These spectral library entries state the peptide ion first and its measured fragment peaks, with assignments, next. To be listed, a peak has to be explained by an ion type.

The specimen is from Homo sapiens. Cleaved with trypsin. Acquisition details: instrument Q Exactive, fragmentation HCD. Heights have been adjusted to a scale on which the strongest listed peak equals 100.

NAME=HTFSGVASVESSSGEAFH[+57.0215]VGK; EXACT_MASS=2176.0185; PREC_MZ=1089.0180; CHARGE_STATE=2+
peak_mz  Relative intensity  annotation
110.0714  59  imm(H)
239.1136  100  b2
342.1553  16  internal-FH[+57.0215]
473.2126  13  b4
497.2825  39  y4
601.3098  18  a6
611.2935  20  b6-H2O
629.3043  37  b6
644.3491  14  y5
682.3293  13  b7-H2O
700.3403  27  b7
715.3893  15  y6
868.4296  14  b9-H2O
886.4420  13  b9
937.9172  31  b18²⁺
938.4182  45  b18²⁺ isotope
987.4493  18  b19²⁺
1015.4839  16  b10
1080.0107  50  parent-H2O²⁺
1162.5496  25  y11
1291.5865  28  y12
1390.6586  13  y13
1477.6902  32  y14
1548.7263  39  y15
1680.7513  18  b17
1938.9237  20  y19
Chance of being right: 0.90

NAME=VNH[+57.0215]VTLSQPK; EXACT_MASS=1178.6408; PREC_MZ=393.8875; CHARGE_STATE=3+
peak_mz  Relative intensity  annotation
129.1022  35  y1-H2O
130.0863  12  y1-NH3
147.1126  21  y1
183.1128  19  internal-VT-H2O
201.1230  10  internal-VT
204.6028  11  b3²⁺
216.0969  9  internal-SQ
226.1546  19  y2-H2O
244.1652  100  y2
309.1300  41  internal-NH[+57.0215]
354.2145  6  y3-H2O
355.1960  12  y3-NH3
391.1712  7  b3-NH3
408.1981  34  b3
459.2561  29  y4
483.7713  6  y8²⁺
507.2643  8  b4
509.2422  9  internal-NH[+57.0215]VT
532.2815  15  y9-NH3²⁺
540.7923  29  y9²⁺
572.3383  14  y5
608.3129  10  b5
673.3890  13  y6
772.4552  10  y7
Chance of being right: 0.85